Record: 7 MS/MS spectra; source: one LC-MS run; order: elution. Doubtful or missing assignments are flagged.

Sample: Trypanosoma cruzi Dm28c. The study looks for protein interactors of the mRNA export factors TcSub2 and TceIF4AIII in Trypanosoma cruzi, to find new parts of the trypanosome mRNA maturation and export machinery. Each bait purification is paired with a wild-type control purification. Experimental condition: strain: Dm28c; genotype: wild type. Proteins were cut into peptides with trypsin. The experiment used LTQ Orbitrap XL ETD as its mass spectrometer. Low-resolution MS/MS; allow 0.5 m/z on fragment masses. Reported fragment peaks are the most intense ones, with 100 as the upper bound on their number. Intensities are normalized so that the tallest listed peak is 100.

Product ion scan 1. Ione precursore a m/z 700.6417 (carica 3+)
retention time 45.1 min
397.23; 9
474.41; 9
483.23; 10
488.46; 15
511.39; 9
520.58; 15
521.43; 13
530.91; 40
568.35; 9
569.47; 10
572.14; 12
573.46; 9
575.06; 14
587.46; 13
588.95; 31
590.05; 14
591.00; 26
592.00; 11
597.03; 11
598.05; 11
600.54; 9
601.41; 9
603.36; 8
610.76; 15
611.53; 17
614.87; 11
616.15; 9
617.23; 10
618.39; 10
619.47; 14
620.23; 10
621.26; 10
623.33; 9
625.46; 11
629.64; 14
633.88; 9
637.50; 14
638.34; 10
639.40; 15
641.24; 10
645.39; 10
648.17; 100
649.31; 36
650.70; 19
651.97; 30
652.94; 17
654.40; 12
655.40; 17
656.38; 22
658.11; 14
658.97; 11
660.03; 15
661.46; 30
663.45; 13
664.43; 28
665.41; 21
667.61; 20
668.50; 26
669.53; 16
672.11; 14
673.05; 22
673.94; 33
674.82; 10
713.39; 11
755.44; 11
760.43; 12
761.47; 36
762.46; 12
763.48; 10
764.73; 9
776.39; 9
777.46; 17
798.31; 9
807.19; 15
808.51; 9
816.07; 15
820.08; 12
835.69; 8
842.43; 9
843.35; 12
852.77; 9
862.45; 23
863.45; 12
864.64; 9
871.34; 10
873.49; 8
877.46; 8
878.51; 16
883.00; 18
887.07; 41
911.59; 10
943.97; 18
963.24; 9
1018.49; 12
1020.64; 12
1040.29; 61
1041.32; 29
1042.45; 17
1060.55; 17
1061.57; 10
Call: (+26)-MGIC(cam)GEHGGDPTTIGFC(cam)HK (prob. 85%)
Cleavages seen: 8 of 18
Ions assigned: 648.17 y5 | 1040.29 b10 | 887.07 y16++ | 530.91 y9++ | 649.31 y5 iso1 | 761.47 y6 | 673.94 b6 | 661.46 b13-H2O++ | 1041.32 b10 iso1 | 862.45 y7 | 1060.55 y9 | 520.58 b10++ | 863.45 y7 iso1 | 762.46 y6 iso1 | 755.44 b15++ | 674.82 b6 iso1 | 1061.57 y9 iso1 | 645.39 y12++

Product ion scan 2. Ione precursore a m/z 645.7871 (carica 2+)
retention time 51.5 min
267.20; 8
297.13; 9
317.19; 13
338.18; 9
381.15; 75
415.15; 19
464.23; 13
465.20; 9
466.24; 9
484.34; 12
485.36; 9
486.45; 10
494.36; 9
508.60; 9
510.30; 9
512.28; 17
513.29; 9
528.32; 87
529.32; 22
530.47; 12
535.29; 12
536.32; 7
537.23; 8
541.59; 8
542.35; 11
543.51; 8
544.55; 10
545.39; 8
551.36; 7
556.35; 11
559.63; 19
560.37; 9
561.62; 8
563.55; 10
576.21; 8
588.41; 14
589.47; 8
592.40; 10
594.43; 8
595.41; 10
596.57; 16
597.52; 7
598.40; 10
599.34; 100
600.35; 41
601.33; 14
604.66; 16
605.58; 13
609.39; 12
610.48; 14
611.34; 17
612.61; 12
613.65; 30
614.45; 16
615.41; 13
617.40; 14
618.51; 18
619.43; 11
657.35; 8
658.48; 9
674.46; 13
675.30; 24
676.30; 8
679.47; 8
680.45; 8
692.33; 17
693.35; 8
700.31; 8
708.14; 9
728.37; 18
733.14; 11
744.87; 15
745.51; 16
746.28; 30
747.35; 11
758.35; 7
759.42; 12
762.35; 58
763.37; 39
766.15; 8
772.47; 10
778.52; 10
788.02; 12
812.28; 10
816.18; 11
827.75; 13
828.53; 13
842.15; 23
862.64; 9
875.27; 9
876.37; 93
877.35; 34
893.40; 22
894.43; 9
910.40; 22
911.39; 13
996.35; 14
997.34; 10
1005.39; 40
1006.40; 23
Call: N(deam)GLENYAFSM(ox)K (prob. 98%)
Cleavages seen: 6 of 10
Ions assigned: 599.34 y5 | 876.37 y7 | 528.32 y4 | 381.15 y3 | 762.35 y6 | 600.35 y5 iso1 | 1005.39 y8 | 877.35 y7 iso1 | 746.28 b7-NH3 | 675.30 b6-NH3 | 1006.40 y8 iso1 | 893.40 b8-NH3 | 910.40 b8 | 415.15 b4 | 692.33 b6 | 911.39 b8 iso1 | 747.35 b7-NH3 iso1 | 894.43 b8-NH3 iso1 | 693.35 b6 iso1 | 676.30 b6-NH3 iso1

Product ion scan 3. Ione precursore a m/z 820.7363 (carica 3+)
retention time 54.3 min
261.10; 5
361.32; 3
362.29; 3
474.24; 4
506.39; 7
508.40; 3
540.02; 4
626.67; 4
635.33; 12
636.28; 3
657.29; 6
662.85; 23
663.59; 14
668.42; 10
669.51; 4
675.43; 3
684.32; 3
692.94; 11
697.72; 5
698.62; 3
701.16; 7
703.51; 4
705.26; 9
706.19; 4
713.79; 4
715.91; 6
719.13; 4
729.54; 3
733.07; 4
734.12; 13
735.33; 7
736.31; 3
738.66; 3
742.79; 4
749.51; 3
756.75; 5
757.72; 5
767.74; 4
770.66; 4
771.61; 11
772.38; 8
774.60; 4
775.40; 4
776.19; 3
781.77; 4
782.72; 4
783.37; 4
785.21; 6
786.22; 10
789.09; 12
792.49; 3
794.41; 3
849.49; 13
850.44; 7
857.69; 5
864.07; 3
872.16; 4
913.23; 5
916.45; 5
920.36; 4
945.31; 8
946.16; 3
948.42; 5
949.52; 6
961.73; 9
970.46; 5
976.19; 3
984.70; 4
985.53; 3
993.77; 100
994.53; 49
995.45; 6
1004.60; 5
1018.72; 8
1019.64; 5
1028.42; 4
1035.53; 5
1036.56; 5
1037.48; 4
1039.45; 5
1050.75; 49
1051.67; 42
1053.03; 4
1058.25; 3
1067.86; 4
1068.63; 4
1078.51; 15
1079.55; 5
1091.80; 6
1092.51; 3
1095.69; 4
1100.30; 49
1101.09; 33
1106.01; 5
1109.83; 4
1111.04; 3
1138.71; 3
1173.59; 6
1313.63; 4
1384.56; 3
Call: LFVNPM(ox)ATSDGKFSVDVEYAPR picked at isotope +1 (prob. 99%)
Cleavages seen: 12 of 21
Ions assigned: 993.77 y18++ | 1100.30 y20++ | 1050.75 y19++ | 662.85 y18+++ | 849.49 y7 | 734.12 y6 | 789.09 b7 | 635.33 y5 | 945.31 y17++ | 850.44 y7 iso1 | 1173.59 y21++ | 948.42 y8 | 1035.53 y9 | 261.10 b2 | 474.24 b4 | 636.28 y5 iso1 | 684.32 y12++ | 1092.51 b10

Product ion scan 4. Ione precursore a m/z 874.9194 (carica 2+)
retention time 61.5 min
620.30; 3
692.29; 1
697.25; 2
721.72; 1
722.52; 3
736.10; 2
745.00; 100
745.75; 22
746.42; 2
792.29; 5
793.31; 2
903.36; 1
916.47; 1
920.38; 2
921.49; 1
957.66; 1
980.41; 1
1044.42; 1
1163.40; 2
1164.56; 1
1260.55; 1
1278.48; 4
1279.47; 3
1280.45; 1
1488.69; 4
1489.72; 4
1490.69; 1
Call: FIPIS(fo)GWQGDNMIDK (prob. 40%)
Ions assigned: 745.00 y13++ | 792.29 y7 | 1278.48 y11 | 1488.69 y13 | 1489.72 y13 iso1 | 1279.47 y11 iso1 | 620.30 y5 | 793.31 y7 iso1 | 920.38 y8 | 1260.55 y11-H2O | 921.49 y8 iso1

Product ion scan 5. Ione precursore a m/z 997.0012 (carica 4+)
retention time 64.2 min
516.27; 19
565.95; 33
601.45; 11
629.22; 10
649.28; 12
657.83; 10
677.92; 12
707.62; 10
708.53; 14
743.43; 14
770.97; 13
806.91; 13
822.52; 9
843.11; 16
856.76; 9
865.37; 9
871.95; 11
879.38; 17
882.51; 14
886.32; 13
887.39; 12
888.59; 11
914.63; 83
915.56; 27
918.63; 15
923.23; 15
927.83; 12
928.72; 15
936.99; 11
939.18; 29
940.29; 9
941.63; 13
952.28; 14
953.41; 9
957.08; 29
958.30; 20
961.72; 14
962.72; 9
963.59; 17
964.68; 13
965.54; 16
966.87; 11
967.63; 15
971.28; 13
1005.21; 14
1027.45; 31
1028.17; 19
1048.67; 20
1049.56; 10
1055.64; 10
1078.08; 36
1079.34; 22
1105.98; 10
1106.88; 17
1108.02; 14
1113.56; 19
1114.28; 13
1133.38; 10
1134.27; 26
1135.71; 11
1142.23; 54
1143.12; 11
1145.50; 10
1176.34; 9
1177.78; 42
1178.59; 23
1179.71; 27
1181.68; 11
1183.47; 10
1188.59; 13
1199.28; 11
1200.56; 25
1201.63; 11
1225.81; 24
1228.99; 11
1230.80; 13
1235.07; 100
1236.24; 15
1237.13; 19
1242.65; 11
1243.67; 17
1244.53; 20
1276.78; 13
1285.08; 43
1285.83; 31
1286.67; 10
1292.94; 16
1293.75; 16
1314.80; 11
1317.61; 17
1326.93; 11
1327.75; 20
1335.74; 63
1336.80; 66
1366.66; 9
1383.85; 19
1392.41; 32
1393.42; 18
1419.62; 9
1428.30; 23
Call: VC(cam)QQLNTTNAALTTNAQTLLGQLNVEHYGIEGAPSEK picked at isotope +1 (prob. 98%)
Cleavages seen: 13 of 36
Ions assigned: 1235.07 y23++ | 914.63 y17++ | 1335.74 y25++ | 1142.23 y21++ | 1285.08 y24++ or b24++ | 1177.78 y22++ | 1078.08 y20++ | 565.95 b10++ | 1392.41 y26++ | 1027.45 y19++ | 1079.34 b20++ | 516.27 b4 | 743.43 b6 | 971.28 y18++ | 629.22 b5

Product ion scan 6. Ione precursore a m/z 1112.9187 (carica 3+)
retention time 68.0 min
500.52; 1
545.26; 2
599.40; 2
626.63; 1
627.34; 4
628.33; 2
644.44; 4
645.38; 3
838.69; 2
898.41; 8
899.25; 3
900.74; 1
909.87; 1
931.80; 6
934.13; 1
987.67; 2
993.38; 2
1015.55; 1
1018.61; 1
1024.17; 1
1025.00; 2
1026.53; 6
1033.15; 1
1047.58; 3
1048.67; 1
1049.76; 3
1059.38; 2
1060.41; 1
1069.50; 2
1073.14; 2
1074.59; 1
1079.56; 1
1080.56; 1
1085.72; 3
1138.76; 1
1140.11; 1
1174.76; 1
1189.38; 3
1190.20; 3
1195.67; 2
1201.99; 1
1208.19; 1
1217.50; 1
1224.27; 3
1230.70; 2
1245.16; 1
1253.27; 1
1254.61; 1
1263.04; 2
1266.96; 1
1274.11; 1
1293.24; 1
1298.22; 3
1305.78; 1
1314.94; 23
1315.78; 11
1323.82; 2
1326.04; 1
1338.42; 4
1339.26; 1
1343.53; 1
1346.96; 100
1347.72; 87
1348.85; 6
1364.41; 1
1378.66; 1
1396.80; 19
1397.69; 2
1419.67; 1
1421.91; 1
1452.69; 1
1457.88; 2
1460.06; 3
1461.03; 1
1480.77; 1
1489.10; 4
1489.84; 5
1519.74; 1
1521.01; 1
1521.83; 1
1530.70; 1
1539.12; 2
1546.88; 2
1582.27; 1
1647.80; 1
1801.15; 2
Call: LFVGQVPAM(ox)TTEEQLRPVFEPYGELLEVK picked at isotope +1 (prob. 85%) / LFVGQVPAM(ox)TTEEQ(deam)LRPVFEPYGELLEVK (prob. 15%)
Either deamidation, or the instrument picked a heavier isotope.
Cleavages seen: 7 of 28
Ions assigned (top candidate): 1346.96 y23++ | 898.41 y23+++ | 1489.10 y26++ | 644.44 b6 | 627.34 b6-NH3 | 1298.22 y22++ | 1047.58 y9 | 1189.38 y20++ | 1323.82 y11 | 838.69 y14++ | 628.33 b6-NH3 iso1 | 1048.67 y9 iso1

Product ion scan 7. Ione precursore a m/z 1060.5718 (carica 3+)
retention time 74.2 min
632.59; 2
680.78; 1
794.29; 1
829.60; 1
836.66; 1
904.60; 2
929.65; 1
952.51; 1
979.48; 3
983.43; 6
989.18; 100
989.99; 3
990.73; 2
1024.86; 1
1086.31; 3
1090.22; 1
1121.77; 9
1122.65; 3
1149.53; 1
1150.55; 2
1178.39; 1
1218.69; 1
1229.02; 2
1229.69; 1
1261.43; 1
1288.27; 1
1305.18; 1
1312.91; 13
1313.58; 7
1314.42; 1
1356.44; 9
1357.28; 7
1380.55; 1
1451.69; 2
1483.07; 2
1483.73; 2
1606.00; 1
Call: LTPGVSPATIATIVNEAALAAAVQGDDKVTER picked at isotope +1 (prob. 90%)
Cleavages seen: 5 of 31
Ions assigned: 989.18 y30+++ | 1312.91 y26++ | 1356.44 y27++ | 1121.77 y22++ or b24-H2O++ | 1086.31 y21++ | 979.48 y19++